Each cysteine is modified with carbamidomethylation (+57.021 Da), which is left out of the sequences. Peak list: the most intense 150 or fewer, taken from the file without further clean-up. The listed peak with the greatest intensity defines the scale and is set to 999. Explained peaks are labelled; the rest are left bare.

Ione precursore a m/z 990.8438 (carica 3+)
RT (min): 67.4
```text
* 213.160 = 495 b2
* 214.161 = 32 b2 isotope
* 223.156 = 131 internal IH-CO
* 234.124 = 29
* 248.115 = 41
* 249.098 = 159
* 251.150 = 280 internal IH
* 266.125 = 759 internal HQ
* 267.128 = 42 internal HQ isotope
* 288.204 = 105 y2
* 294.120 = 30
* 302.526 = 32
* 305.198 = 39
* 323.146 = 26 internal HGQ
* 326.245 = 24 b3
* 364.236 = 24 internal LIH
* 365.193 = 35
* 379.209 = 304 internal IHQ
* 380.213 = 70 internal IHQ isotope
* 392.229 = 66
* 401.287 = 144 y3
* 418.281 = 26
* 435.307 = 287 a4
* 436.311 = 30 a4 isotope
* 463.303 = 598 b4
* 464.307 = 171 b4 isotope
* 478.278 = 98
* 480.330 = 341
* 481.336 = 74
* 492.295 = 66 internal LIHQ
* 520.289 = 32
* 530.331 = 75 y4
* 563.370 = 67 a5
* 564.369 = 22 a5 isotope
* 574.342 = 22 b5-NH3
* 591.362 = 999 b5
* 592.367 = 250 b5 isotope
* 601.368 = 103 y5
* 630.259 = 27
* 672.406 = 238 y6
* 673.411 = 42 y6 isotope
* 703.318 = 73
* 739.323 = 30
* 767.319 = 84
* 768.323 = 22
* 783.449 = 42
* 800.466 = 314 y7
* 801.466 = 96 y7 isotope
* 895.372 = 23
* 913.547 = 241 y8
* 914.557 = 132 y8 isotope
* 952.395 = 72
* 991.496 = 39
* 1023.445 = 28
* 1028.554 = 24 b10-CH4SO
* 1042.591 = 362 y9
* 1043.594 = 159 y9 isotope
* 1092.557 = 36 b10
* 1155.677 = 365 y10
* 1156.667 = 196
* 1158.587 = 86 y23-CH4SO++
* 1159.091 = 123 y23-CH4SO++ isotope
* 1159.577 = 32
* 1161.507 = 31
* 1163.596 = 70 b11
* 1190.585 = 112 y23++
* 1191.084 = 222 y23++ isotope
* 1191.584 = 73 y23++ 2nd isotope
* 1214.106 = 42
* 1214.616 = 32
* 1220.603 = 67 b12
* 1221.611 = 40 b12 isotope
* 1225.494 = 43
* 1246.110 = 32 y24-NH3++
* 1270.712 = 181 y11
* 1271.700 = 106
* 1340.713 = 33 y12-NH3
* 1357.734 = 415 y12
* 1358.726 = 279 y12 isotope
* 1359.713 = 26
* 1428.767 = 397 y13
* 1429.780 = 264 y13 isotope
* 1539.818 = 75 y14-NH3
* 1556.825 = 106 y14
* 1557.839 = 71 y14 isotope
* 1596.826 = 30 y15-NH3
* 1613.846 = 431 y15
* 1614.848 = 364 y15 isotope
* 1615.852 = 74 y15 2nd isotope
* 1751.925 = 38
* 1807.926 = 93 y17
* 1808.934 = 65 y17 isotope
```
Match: VLIHQPAM(ox)GEAGHGQASDIEIQAAEILR (high)
Calculated monoisotopic mass: 2969.5029 Da
Error: +2.2 ppm
Intensity explained: 84%
Cleavages seen: 21 of 27
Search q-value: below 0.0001
Measured neutral mass: 2969.510 Da
Residues whose order the peaks leave open: V1-L2, P6-E10, L27-R28

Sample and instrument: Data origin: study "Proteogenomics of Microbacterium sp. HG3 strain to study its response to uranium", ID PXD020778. Sample origin: Microbacterium sp. Sample conditions: strain: HG3. Peptides were produced with trypsin as the protease. The mass spectrometer used for acquisition was Q Exactive HF.